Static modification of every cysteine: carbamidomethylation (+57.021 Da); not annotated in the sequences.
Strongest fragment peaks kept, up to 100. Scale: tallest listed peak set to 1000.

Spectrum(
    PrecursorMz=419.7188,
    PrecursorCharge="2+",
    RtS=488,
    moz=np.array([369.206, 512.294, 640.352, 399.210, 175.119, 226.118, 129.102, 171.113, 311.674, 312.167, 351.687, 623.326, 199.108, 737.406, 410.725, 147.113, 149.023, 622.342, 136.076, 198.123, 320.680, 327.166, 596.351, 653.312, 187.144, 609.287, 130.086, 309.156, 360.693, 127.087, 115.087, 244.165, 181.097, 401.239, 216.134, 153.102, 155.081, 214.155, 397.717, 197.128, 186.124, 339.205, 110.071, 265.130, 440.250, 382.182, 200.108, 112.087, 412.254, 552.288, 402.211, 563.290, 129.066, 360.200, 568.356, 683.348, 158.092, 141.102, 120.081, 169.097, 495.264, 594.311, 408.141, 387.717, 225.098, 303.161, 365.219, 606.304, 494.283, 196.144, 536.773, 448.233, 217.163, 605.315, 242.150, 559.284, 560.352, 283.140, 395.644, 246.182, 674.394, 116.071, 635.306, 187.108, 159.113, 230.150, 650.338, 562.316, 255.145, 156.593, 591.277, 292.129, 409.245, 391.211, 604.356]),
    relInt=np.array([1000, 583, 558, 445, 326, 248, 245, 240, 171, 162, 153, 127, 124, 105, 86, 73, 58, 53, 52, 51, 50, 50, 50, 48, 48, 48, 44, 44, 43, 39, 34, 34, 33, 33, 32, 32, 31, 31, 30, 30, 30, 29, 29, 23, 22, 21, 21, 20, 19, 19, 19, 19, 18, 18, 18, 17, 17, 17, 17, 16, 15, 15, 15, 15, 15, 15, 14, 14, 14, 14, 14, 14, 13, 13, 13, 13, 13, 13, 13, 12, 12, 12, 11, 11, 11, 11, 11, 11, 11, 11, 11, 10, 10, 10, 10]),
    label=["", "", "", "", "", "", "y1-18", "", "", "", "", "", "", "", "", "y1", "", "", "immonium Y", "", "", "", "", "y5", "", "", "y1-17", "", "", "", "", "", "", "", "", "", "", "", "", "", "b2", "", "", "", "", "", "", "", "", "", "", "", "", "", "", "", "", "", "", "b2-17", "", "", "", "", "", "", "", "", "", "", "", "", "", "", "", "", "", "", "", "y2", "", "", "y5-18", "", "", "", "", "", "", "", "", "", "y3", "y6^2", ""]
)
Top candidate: GKEDYVK (90%)
Mods: none; Formula: C37H59N9O13; Calculated monoisotopic mass: 837.4232 Da; Mass error: -0.2 ppm; Share of listed intensity explained: 9%; Backbone bonds with an ion: 5 of 6; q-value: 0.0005; From protein: Peroxidase (A0A0F7SN55); Location: 98-104; Order not fixed by the main ion series: E3-D4
Probable co-eluting peptide: TPQISHR/2 at m/z 419.73, with y1 175.119, b2 199.108, b3 327.166, y3 399.210, b4 440.250, y4 512.294, y5 640.352, y6 737.406

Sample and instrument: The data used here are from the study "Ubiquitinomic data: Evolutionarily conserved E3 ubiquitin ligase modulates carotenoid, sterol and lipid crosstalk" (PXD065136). Sample: Phaffia rhodozyma. Proteolysis: trypsin. Fragmentation: HCD; instrument: Q Exactive HF-X.